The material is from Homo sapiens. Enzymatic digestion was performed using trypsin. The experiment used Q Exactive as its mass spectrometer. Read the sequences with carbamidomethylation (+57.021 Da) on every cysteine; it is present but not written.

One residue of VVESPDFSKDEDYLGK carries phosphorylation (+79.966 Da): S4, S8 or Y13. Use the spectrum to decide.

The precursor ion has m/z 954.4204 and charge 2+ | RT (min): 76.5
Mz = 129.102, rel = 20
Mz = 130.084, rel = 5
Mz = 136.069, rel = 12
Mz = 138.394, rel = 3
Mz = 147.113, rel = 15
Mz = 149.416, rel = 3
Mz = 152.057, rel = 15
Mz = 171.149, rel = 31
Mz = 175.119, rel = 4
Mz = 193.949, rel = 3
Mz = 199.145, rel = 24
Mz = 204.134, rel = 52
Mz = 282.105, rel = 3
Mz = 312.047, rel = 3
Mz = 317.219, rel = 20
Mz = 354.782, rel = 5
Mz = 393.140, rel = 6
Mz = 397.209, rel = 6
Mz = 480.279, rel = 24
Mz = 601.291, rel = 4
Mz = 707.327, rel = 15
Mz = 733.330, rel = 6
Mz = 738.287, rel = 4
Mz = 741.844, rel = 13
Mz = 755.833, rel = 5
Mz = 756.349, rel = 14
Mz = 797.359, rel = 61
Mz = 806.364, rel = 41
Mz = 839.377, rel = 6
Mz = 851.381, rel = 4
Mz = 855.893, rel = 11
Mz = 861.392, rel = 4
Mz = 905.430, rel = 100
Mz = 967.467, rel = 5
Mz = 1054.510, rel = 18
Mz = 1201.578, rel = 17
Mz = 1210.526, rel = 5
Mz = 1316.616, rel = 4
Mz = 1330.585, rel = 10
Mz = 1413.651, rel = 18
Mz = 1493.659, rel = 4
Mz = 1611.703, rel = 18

Evidence: y9 at 1054.510, y10 at 1201.578 and y12 at 1413.651. Fits S4. Does not fit S8. Modification at S4 explains y4 at 480.279, y9 at 1054.510 and y12 at 1413.651; modification at Y13 does not. The modified residue is S4: VVES[Phospho]PDFSKDEDYLGK.

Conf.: 0.99
Annotation:
129.10  y1-H2O
130.08  y1-NH3
147.11  y1
171.15  a2
199.15  b2
204.13  y2
317.22  y3
397.21  b4-H3PO4
480.28  y4
601.29  y10++
707.33  y12++
741.84  y13-H3PO4++
756.35  b7-H3PO4
806.36  y14-H3PO4++
839.38  y7
855.89  y15-H3PO4++
905.43  precursor-H3PO4++
967.47  y8
1054.51  y9
1201.58  y10
1316.62  y11
1330.59  b12-H3PO4
1413.65  y12
1493.66  b13-H3PO4
1611.70  y14-H3PO4